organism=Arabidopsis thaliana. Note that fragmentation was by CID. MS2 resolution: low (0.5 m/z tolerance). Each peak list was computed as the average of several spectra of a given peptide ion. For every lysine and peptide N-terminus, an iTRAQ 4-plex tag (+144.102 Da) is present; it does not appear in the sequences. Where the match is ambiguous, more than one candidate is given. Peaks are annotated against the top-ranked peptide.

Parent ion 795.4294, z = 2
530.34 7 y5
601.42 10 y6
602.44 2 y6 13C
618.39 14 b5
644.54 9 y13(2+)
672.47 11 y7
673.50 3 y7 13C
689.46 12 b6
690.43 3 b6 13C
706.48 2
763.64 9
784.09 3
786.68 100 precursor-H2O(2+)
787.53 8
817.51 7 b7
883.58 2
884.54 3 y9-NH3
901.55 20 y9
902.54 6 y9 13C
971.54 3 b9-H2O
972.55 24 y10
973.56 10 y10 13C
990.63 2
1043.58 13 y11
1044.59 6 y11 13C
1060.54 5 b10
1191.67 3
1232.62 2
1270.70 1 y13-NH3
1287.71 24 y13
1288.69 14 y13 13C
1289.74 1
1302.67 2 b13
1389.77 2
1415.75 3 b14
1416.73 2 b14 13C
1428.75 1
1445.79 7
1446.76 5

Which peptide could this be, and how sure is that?
GTPFAAQTAAGNAIR - very strong, 99%

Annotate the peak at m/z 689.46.
mz=689.46; ion=b6; description=the first 6 residues (GTPFAA), charge 1+

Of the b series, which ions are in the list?
b5, b6, b7, b10, b13 and b14.

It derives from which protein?
Small ribosomal subunit protein uS11c (rps11, P56802), residues 67 to 81.